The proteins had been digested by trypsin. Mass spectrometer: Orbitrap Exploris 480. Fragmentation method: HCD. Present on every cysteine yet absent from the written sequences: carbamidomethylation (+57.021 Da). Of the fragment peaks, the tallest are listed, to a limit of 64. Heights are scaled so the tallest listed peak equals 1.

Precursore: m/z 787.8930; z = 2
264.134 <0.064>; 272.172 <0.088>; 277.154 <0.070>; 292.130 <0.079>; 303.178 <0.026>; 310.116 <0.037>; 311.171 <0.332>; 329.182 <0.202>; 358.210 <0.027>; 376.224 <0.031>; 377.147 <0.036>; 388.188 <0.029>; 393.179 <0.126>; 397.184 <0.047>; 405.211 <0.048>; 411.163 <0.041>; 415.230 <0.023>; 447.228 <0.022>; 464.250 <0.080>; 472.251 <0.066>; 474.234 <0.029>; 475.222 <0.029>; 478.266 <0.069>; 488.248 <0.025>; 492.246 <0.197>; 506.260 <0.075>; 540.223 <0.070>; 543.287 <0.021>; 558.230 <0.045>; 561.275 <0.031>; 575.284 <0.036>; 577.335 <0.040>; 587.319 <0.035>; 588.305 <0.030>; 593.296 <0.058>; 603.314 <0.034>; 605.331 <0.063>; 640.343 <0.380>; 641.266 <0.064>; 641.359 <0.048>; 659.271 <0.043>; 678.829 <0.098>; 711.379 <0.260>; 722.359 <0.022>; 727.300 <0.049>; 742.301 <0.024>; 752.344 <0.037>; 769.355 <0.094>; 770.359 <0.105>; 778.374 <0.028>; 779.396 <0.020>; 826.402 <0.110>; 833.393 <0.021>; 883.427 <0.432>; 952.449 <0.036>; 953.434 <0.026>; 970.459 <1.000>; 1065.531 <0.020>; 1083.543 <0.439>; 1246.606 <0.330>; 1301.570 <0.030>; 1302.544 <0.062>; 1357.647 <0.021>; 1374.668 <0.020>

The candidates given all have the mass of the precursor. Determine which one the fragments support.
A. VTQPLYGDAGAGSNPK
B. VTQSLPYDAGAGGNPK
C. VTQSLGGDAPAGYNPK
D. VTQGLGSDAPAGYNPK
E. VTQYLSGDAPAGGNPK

(E)
The b and y ions that match come to 5 for A, 8 for B, 4 for C, 4 for D and 15 for E.

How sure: 0.99
Matched peaks:
| m/z | ion |
|---|---|
| 358.210 | y3 |
| 415.230 | y4 |
| 472.251 | y5 |
| 543.287 | y6 |
| 640.343 | y7 |
| 711.379 | y8 |
| 826.402 | y9 |
| 883.427 | y10 |
| 970.459 | y11 |
| 1083.543 | y12 |
| 1246.606 | y13 |
| 1374.668 | y14 |
| 329.182 | b3 |
| 492.246 | b4 |
| 605.331 | b5 |
| 952.449 | y11-H2O |
| 953.434 | y11-NH3 |
| 1065.531 | y12-H2O |
| 1357.647 | y14-NH3 |
| 678.829 | y14-H2O^2 |
| 311.171 | b3-H2O |
| 474.234 | b4-H2O |
| 475.222 | b4-NH3 |
| 587.319 | b5-H2O |
| 588.305 | b5-NH3 |
| 464.250 | a4 |
| 577.335 | a5 |
| 264.134 | QY-CO internal |
| 277.154 | YL internal |
| 292.130 | QY internal |
| 393.179 | TQY internal |
| 397.184 | PAGGN internal |
| 405.211 | QYL internal |
| 506.260 | TQYL internal |